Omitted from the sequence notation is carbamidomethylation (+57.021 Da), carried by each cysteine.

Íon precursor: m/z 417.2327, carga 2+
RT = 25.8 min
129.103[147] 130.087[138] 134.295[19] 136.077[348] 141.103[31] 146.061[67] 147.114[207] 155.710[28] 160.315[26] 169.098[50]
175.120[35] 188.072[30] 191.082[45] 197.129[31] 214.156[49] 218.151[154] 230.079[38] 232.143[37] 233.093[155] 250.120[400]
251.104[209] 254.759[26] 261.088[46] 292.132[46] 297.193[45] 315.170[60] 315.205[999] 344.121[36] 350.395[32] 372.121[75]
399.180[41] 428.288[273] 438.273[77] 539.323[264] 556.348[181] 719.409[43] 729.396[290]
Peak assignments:
- y1 +K, 147.114
- y2 +A, 218.151
- y3 +P, 315.205
- y4 +I, 428.288
- y5 +Q, 556.348
- y6 +Y, 719.409
- y1-H2O, 129.103
- y1-NH3, 130.087
- y3-H2O, 297.193
- y5-NH3, 539.323
- b2-NH3, 261.088
- a2, 250.120
- internal PA-CO, 141.103
- internal PA, 169.098
- internal YQ, 292.132
- immonium Y, 136.077
Interpretation: NYQIPAK, secure
Molecular formula: C38H60N10O11 | Calculated monoisotopic mass: 832.4443 Da | Matched intensity: 71% | Bonds covered: 6 of 6 | Protein: Testis-expressed protein 26 (TEX26, Q8N6G2) | Position in protein: 185-191 | Stretches of unproven order: none

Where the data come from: Sample source (organism): Homo sapiens. The proteins underwent trypsin digestion. Fragmentation by HCD.